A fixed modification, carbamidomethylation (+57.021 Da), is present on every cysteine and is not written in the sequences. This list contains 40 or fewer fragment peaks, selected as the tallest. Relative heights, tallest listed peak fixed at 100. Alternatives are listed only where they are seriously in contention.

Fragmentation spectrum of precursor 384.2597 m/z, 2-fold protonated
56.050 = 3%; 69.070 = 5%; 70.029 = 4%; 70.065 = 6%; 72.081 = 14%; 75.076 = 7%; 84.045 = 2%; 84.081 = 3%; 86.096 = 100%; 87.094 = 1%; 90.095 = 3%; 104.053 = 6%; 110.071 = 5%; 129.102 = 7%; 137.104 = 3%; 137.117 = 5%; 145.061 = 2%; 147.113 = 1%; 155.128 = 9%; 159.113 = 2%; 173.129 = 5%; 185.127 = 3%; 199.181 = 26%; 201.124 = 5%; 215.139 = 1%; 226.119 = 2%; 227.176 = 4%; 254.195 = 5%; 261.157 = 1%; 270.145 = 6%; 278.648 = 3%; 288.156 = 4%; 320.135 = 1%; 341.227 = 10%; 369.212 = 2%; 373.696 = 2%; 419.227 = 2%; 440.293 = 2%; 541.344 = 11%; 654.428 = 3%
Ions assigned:
72.081,V immonium
86.096,L/I immonium
137.117,y1-18
155.128,y1
173.129,internal TV-28
199.181,a2
201.124,internal TV
215.139,internal IT
227.176,b2
254.195,y2
270.145,internal TVS-18
288.156,internal TVS
341.227,y3
440.293,y4
541.344,y5
654.428,y6
First choice: IITVSVK(+8) - confident
Share of listed intensity explained: 73%
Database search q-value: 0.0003
Observed mass: 766.505 Da

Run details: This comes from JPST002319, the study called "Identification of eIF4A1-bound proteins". Organism of origin: Homo sapiens. Sample details: strain: HEK293; material: cells; extract: streptavidin pulldown; silac mix: light naive cells vs heavy SBP-tagged eIF4A1-expressing cells. The sample was digested using trypsin. Measured on Q Exactive.